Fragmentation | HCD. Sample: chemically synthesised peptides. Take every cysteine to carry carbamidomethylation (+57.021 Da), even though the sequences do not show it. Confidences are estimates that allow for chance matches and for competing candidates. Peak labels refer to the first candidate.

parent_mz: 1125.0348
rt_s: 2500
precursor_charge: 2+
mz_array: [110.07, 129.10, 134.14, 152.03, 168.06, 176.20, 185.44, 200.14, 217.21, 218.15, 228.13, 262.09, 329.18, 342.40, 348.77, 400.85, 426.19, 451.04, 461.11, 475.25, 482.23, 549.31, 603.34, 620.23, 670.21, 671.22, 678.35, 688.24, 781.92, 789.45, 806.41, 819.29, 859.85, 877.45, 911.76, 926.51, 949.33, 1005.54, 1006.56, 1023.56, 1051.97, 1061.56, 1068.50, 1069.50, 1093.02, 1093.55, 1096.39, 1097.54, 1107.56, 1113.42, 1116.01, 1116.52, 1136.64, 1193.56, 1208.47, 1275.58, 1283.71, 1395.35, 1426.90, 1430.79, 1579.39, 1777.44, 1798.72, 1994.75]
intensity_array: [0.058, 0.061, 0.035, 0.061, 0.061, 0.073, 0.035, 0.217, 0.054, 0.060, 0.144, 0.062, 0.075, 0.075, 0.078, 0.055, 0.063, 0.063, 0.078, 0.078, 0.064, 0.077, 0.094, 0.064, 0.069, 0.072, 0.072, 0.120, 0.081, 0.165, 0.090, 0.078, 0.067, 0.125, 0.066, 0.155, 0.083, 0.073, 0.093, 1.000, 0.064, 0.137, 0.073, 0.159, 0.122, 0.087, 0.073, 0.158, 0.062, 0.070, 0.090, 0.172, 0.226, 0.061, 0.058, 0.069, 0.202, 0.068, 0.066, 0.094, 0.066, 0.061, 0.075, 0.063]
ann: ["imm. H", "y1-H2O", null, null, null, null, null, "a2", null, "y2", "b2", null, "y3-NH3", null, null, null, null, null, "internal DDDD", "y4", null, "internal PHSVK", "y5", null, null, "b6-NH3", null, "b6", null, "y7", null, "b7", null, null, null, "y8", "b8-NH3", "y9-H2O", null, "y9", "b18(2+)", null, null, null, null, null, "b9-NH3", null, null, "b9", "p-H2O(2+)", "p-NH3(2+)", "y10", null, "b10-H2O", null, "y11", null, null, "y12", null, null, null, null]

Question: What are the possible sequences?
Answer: NLDDDDMFFLPHSVKEQAK
Match confidence: 99%